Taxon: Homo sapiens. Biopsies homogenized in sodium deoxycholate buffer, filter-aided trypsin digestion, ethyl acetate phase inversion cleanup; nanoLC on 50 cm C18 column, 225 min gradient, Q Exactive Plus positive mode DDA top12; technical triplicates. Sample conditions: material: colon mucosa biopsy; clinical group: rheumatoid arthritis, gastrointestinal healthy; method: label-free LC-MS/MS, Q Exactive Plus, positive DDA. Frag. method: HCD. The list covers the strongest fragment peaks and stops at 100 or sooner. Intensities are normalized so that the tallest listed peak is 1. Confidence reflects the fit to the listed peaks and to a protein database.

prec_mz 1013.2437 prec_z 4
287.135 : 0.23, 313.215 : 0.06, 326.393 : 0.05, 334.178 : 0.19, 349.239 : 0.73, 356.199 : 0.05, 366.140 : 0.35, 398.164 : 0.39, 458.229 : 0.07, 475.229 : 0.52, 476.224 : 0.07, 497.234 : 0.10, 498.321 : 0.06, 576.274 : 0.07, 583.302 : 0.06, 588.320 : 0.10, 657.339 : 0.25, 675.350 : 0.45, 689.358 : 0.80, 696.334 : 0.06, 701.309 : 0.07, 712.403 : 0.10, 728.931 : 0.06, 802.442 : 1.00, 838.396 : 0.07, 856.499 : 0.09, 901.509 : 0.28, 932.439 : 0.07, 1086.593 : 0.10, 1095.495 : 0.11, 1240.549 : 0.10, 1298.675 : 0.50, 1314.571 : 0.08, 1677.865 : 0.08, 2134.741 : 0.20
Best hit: YVALDFEQEMATAASSSSLEKSYELPDGQVITIGNER at M+1
P(correct): 90%
Modified residues: none
Theoretical neutral mass: 4047.9259 Da
Explained intensity: 58%
Order not shown by the fragments: Y1-A3, L4-E7, Q8-E9, M10-L25, P26-D27, G28-Q29, G34-R37
Matched peaks: 802.44 is y7+; 689.36 is y6+; 475.23 is y4+; 1298.68 is y12+; 398.16 is int PDGQ; 901.51 is y8+; 287.14 is y2-NH3+; 334.18 is b3+; 1095.50 is b9+; 588.32 is y5+; 497.23 is int PDGQV; 1086.59 is y10+; 838.40 is b7+